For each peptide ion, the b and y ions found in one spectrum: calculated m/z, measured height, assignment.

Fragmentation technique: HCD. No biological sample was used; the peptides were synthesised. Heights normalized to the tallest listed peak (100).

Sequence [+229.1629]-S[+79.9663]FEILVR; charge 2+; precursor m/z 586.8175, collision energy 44
175.119	100	y1
274.187	10	y2
387.271	14	y3
397.169	9	b1
500.355	31	y4
544.237	1	b2
629.398	11	y5
673.280	19	b3
776.466	10	y6
786.364	11	b4

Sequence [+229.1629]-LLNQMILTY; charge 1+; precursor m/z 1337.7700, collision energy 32
343.254	22	b1
456.338	20	b2
570.381	24	b3
698.440	60	b4
829.480	100	b5
942.564	85	b6
1055.648	51	b7
1156.696	25	b8

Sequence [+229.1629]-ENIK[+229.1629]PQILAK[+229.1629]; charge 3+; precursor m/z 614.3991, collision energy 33
359.213	13	b1
376.276	15	y1
447.313	25	y2
449.800	4	y6(2+)
472.302	100	b4(2+)
473.256	6	b2
520.829	3	b5(2+)
560.397	33	y3
584.858	38	b6(2+)
586.340	10	b3
628.429	23	y7(2+)
641.400	40	b7(2+)
673.481	14	y4
684.971	8	y8(2+)
697.942	24	b8(2+)
733.461	10	b9(2+)
741.992	13	y9(2+)
801.540	3	y5
898.592	32	y6
943.598	5	b4

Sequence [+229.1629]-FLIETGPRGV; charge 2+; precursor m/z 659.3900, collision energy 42
118.086	5	y1
175.108	7	y2
377.239	100	b1
428.262	12	y4
485.283	20	y5
490.323	85	b2
572.340	16	b8(2+)
586.331	70	y6
603.407	54	b3
715.373	24	y7
732.449	60	b4
828.457	30	y8
833.497	25	b5
890.518	35	b6
941.541	35	y9

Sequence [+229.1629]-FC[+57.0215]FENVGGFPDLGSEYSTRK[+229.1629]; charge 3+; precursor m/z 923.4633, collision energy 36
266.692	1	y2(2+)
317.216	2	y3(2+)
360.732	3	y4(2+)
376.276	25	y1
377.239	21	b1
442.264	19	y5(2+)
506.785	2	y6(2+)
532.377	2	y2
537.269	26	b2
550.301	3	y7(2+)
578.812	7	y8(2+)
633.424	2	y3
635.354	100	y9(2+)
684.338	19	b3
692.867	2	y10(2+)
720.457	5	y4
741.393	52	y11(2+)
813.380	34	b4
814.928	7	y12(2+)
843.438	7	y13(2+)
871.949	22	y14(2+)
883.520	12	y5
921.483	8	y15(2+)
927.423	61	b5
978.505	12	y16(2+)
1012.562	6	y6
1026.492	26	b6
1043.026	5	y17(2+)
1083.513	16	b7
1099.594	8	y7
1116.560	7	y18(2+)
1140.535	44	b8
1156.616	24	y8
1196.576	8	y19(2+)
1197.057	11	b19(2+)
1269.700	21	y9
1287.603	24	b9
1384.727	6	y10
1481.780	31	y11
1499.683	13	b11
1628.848	2	y12
1685.870	4	y13
1742.891	8	y14
1841.959	1	y15

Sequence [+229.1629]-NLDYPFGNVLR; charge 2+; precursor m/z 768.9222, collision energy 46
175.119	48	y1
288.203	7	y2
344.213	44	b1
387.271	4	y3
457.297	14	b2
501.314	2	y4
558.336	5	y5
572.324	100	b3
705.404	3	y6
735.387	41	b4
802.457	11	y7
832.440	2	b5
965.520	22	y8
979.509	2	b6
1036.530	2	b7
1080.547	2	y9
1150.573	2	b8

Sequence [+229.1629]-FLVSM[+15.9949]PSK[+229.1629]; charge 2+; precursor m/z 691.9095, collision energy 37
376.276	30	y1
377.239	93	b1
463.308	8	y2
490.323	92	b2
560.361	100	y3
589.391	61	b3
676.423	49	b4
707.396	3	y4
794.428	8	y5
823.459	5	b5
893.496	4	y6
1006.580	3	y7

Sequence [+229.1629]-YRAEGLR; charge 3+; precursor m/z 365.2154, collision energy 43
175.119	100	y1
237.637	2	y4(2+)
275.171	12	b2(2+)
288.203	6	y2
310.690	2	b3(2+)
345.224	28	y3
375.211	14	b4(2+)
403.722	6	b5(2+)
474.267	14	y4
545.304	25	y5

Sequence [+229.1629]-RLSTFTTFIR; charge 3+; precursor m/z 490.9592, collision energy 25
175.119	78	y1
193.639	5	b1(2+)
250.181	5	b2(2+)
288.203	7	y2
293.697	14	b3(2+)
319.187	6	y5(2+)
344.221	10	b4(2+)
417.755	12	b5(2+)
435.271	17	y3
468.279	15	b6(2+)
518.803	42	b7(2+)
536.319	33	y4
592.337	100	b8(2+)
637.367	47	y5
648.879	75	b9(2+)
784.435	18	y6
885.483	8	y7
1183.667	14	b8

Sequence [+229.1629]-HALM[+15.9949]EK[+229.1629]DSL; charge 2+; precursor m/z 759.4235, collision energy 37
110.071	2	immonium H
367.229	100	b1
438.266	79	b2
551.350	48	b3
592.847	5	b6(2+)
650.360	33	b7(2+)
691.419	31	y4
693.876	6	b8(2+)
820.461	22	y5
827.428	4	b5
967.497	5	y6
1080.581	8	y7
1151.618	13	y8
1299.713	36	b7

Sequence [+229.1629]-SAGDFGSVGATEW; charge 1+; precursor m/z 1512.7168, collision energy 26
317.202	8	b1
388.239	14	b2
445.261	5	b3
560.288	100	b4
563.246	2	y5
662.314	2	y6
707.356	33	b5
749.346	2	y7
764.378	22	b6
851.410	49	b7
950.478	69	b8
953.436	5	y9
1007.500	27	b9
1078.537	46	b10
1179.584	25	b11
1196.522	2	y12
1308.627	43	b12

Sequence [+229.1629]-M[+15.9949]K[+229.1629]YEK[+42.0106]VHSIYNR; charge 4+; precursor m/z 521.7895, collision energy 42
175.119	34	y1
289.162	7	y2
367.735	3	b2(2+)
377.206	1	b1
395.204	26	y6(2+)
444.738	3	y7(2+)
449.267	2	b3(2+)
452.225	36	y3
478.272	2	b7(3+)
507.283	4	b8(3+)
513.788	15	b4(2+)
529.791	3	y8(2+)
565.309	37	y4
569.984	6	y11(3+)
598.841	21	b5(2+)
599.332	11	b10(3+)
648.375	7	b6(2+)
652.341	100	y5
789.400	34	y6
854.473	2	y11(2+)
888.469	7	y7
1058.574	2	y8

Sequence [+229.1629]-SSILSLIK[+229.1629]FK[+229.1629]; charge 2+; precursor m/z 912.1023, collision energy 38
317.202	50	b1
376.276	77	y1
404.234	75	b2
517.318	100	b3
523.344	57	y2
553.889	13	y5(2+)
630.402	90	b4
650.934	45	b8(2+)
710.489	18	y8(2+)
717.434	65	b5
724.468	42	b9(2+)
830.518	66	b6
880.602	81	y3
943.603	53	b7
993.686	52	y4
1106.770	25	y5
1193.802	60	y6
1300.860	30	b8
1306.886	27	y7

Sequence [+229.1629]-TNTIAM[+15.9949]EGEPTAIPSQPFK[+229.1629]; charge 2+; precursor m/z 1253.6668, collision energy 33
331.218	5	b1
376.276	27	y1
445.261	8	b2
523.344	3	y2
546.308	19	b3
620.397	67	y3
659.393	25	b4
730.430	25	b5
748.456	6	y4
835.488	4	y5
877.465	4	b6
932.540	100	y6
1006.508	6	b7
1045.624	9	y7
1063.529	3	b8
1116.661	4	y8
1192.572	17	b9
1217.709	1	y9
1314.762	18	y10
1390.672	2	b11
1461.709	6	b12
1500.826	3	y12
1574.793	7	b13
1629.869	1	y13